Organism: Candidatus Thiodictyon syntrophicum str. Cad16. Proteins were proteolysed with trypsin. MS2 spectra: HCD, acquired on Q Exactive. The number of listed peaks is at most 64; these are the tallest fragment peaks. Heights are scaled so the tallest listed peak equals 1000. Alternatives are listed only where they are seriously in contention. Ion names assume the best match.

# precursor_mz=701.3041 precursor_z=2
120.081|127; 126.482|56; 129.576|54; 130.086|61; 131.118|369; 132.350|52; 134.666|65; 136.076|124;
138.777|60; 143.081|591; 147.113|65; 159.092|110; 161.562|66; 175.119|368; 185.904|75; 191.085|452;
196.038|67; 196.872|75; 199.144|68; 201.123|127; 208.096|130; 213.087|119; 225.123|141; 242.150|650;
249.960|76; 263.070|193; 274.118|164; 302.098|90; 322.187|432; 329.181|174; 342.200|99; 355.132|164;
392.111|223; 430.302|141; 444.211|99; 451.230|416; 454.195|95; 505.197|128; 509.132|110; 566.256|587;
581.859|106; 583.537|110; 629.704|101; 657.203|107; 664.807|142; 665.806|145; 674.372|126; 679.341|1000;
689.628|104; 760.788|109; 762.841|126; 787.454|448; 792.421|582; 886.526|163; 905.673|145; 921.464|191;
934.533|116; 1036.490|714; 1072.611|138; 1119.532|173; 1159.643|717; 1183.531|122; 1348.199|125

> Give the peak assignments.
mz,ion
679.341,y5
1036.490,y8
566.256,y4
792.421,y6
191.085,a2
322.187,y2
451.230,y3
175.119,y1
392.111,internal-M(+15.99)DE
921.464,y7
1119.532,y9-CH4SO
505.197,internal-M(+15.99)DEL
120.081,F immonium
1183.531,y9
342.200,internal-LID

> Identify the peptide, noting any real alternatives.
SMM(+15.99)DELIDEFR (confidence 0.99)
Probable co-eluting peptide: LQSWVLEDGIIK (2+), giving y1 147.113, b2 242.150, b3 329.181, y4 430.302, y6 674.372, y7 787.454, y8 886.526, y9 1072.611, y10 1159.643